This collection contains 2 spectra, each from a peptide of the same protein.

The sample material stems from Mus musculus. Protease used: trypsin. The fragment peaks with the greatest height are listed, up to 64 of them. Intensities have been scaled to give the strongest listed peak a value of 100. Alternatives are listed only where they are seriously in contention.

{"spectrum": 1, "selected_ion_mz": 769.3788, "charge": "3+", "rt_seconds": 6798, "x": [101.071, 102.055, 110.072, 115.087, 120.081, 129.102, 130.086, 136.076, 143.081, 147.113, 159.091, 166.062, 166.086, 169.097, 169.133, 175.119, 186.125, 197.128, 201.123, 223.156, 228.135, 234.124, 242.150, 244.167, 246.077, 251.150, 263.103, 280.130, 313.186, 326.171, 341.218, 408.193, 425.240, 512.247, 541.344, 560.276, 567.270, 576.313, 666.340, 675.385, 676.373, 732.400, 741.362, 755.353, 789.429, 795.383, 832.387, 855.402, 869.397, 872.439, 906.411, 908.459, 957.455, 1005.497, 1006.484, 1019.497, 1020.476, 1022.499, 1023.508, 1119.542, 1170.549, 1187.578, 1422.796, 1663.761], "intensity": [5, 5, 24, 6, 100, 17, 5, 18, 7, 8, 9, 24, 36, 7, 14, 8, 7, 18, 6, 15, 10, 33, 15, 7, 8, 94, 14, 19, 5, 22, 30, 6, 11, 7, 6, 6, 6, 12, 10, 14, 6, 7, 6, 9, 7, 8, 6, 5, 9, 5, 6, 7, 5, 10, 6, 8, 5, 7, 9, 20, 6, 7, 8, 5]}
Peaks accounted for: 166.09 [y1], 280.13 [y2], 872.44 [y7], 1019.50 [y8], 1187.58 [y10], 251.15 [b2], 576.31 [b5], 675.39 [b6], 732.40 [b7], 789.43 [b8], 1005.50 [b10], 1119.54 [b11], 560.28 [b11^2], 957.46 [b18^2], 263.10 [y2-NH3], 741.36 [y6-NH3], 855.40 [y7-NH3], 1170.55 [y10-NH3], 223.16 [a2], 169.10 [PA internal], 169.13 [PV-CO internal], 197.13 [PV internal], 228.14 [LN internal], 326.17 [PVE internal], 425.24 [PVEV internal], 567.27 [PAFNH internal], 666.34 [PAFNHV internal], 102.06 [imm. E], 110.07 [imm. H], 120.08 [imm. F]
Match: LHPVEVGGTDNPAFNHVELNF (confident, 99%)

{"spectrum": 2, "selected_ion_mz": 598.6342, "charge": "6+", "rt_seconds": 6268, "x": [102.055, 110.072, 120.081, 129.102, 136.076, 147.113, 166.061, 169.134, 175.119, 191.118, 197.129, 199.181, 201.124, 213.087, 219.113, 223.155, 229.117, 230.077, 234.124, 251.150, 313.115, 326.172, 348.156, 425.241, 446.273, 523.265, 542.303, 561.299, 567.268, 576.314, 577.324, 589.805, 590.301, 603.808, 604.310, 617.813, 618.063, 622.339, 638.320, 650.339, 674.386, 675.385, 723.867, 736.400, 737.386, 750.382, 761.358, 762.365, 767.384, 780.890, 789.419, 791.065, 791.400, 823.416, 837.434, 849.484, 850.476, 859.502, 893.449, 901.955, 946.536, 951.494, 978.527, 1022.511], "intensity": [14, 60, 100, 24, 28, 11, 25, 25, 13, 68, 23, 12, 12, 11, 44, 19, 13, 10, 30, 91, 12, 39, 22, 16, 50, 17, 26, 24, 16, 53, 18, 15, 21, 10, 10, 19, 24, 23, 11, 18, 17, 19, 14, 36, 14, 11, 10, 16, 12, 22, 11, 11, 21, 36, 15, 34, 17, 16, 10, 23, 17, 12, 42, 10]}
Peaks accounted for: 446.27 [y4], 561.30 [y5], 674.39 [y6], 859.50 [y8], 946.54 [y9], 542.30 [y10^2], 650.34 [y12^2], 723.87 [y13^2], 780.89 [y14^2], 837.43 [y15^2], 901.96 [y16^2], 951.49 [y17^2], 767.38 [y20^3], 791.07 [y21^3], 823.42 [y22^3], 251.15 [b2], 576.31 [b5], 675.39 [b6], 789.42 [b8], 893.45 [y16-NH3^2], 223.16 [a2], 169.13 [PV-CO internal], 191.12 [AF-CO internal], 197.13 [PV internal], 201.12 [VE-CO internal], 219.11 [AF internal], 229.12 [VE internal], 230.08 [DN internal], 326.17 [PVE internal], 425.24 [PVEV internal], 567.27 [PAFNH internal], 102.06 [imm. E], 110.07 [imm. H], 120.08 [imm. F], 791.40 [y21^3 isotope]
Match: LHPVEVGGTDNPAFNHVELNFTDHSGKIN(deam)GTRL (confident, 99%)

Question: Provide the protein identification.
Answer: Sodium-coupled monocarboxylate transporter 1 (Slc5a8, Q8BYF6).

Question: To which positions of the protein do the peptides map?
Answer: LHPVEVGGTDNPAFNHVELNF (579-599), LHPVEVGGTDNPAFNHVELNFTDHSGKINGTRL (579-611).

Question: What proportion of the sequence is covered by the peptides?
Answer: The coverage comes to 33 of 611 residues, or 5%.